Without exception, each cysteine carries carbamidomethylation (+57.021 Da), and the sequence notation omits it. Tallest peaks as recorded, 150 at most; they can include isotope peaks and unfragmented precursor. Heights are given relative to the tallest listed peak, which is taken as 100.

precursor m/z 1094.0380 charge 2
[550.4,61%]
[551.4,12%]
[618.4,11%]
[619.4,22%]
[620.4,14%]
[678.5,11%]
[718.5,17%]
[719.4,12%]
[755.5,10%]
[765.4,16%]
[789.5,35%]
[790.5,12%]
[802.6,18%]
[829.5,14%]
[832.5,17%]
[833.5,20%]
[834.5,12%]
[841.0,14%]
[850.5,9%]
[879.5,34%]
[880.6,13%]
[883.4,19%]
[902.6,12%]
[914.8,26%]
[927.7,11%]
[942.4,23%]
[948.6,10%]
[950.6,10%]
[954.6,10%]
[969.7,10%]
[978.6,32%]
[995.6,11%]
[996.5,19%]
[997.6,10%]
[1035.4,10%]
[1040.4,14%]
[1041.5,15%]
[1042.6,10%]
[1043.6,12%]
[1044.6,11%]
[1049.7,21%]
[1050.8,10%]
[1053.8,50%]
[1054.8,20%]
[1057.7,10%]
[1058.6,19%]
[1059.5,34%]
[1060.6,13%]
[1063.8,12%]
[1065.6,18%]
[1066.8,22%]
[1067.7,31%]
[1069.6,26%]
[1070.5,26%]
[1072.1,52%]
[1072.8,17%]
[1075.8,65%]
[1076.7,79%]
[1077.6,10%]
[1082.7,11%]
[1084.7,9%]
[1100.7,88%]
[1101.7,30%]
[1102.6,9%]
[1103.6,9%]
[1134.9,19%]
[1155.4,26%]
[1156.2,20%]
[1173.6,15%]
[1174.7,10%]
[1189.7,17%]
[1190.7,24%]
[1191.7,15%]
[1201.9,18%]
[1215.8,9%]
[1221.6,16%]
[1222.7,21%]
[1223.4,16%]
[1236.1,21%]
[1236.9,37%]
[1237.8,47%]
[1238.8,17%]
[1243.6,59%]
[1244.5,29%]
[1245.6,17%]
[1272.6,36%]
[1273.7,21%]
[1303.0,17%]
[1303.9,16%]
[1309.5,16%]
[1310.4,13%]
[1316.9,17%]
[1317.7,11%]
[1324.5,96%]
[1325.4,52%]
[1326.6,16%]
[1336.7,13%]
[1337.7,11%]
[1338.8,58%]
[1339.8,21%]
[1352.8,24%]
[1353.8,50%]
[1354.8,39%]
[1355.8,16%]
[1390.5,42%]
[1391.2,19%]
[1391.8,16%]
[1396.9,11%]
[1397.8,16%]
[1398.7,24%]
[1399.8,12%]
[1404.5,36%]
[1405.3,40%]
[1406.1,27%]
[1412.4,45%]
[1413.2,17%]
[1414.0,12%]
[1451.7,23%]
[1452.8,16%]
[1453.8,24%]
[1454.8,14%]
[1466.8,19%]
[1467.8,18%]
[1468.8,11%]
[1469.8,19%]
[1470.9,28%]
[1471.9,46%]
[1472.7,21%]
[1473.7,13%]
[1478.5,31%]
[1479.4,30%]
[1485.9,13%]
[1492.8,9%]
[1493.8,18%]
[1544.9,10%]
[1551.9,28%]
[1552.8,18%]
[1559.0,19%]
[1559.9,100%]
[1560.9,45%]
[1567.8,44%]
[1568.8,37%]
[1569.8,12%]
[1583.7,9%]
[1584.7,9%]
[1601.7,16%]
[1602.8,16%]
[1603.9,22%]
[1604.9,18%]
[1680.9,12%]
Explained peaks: y5 619.4, y6 718.5, y7 789.5, y8 902.6, y10 1100.7, y11 1237.8, y12 1338.8, y13 1453.8, y14 1567.8, y15 1680.9, y17++ 978.6, b5 620.4, b8 950.6, b12 1398.7, b13 1469.8, y10-H2O 1082.7, b9-H2O 1069.6, b13-H2O 1451.7, y7 isotope 790.5, y10 isotope 1101.7, y11 isotope 1238.8, y12 isotope 1339.8, b12 isotope 1399.8, y13 isotope 1454.8
Suggested sequence: ACFQLNDTHPTIAVAELMR, 99%
Modifications: only the fixed ones | Molecular formula: C94H151N27O29S2 | Precursor error: +0.1 ppm | Explained intensity: 18% | Backbone bonds with an ion: 11 of 18 | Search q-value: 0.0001 | From protein: Alpha-1,4 glucan phosphorylase (PHOA, Q2VA40) | Residues: 359-377 | Measured neutral mass: 2186.061 Da

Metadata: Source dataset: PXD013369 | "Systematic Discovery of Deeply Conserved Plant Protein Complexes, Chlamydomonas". Sample source (organism): Chlamydomonas reinhardtii. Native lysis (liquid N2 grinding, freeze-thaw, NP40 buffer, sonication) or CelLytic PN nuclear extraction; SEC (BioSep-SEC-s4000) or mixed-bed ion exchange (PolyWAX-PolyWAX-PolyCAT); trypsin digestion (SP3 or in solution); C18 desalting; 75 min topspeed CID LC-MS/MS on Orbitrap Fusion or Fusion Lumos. Sample details: run type: fraction series; material: whole cells; fraction: 50. Enzyme used for proteolysis: trypsin. Fragment ions were generated by CID. Fragment tolerance: 0.5 m/z.